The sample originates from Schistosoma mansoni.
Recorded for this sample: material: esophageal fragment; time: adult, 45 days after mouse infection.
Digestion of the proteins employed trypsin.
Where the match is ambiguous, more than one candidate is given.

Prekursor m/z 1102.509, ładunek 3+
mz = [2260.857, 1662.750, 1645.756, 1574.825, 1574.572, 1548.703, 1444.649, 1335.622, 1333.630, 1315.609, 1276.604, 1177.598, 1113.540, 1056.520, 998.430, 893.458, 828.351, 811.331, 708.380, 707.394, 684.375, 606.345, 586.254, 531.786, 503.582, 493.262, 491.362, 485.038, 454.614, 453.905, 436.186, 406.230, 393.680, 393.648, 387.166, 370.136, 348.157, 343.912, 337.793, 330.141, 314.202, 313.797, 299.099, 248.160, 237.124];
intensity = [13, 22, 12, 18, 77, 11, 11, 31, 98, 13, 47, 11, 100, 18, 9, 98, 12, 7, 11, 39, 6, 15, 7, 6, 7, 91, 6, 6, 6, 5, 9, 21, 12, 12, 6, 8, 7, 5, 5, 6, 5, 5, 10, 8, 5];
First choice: YTTGYNQSTVNDSLVNSQGYGYGETISGTTK 90%
PTMs: none | Chemical formula: C141H213N37O55 | Intensity explained: 69% | Cleavages seen: 14 of 30 | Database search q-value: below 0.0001 | Source protein: Putative solute carrier family 17, member 7 (Vesicular glutamate transporter) (A0A3Q0KLG2)
Peak labels: y2 +TK 248.160, y4 +GT 406.230, y5 +S 493.262, y6 +I 606.345, y7 +T 707.394, y9 +GE 893.458, y10 +Y 1056.520, y11 +G 1113.540, y12 +Y 1276.604, y13 +G 1333.630, y15 +SQ 1548.703, y16 +N 1662.750, b5 586.254, b7 +NQ 828.351, y13-H2O 1315.609, y14-NH3 1444.649, b3-H2O 348.157, b7-NH3 811.331, a2 237.124, internal-NQS 330.141, internal-TGYN 436.186